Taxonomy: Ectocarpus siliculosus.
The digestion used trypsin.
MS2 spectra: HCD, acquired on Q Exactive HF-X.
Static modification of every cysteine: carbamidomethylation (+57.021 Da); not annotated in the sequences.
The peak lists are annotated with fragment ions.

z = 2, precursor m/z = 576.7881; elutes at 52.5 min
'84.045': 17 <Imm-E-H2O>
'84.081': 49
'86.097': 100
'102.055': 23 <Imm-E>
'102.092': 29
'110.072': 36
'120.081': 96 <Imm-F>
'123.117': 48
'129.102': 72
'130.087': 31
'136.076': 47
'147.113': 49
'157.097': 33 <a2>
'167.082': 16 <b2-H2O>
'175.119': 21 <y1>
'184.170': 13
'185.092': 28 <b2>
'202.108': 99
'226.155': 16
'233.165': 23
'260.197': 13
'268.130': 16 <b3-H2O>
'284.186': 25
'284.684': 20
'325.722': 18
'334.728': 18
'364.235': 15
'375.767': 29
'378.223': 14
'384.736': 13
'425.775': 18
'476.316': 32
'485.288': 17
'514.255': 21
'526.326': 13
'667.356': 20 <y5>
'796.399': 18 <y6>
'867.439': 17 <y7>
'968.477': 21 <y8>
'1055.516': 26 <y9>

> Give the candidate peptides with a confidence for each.
1) PSTAETFFPR	high

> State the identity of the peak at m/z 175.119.
The signal at m/z 175.119 is annotated y1: the last residue (R), charge 1+.

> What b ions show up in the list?
b2.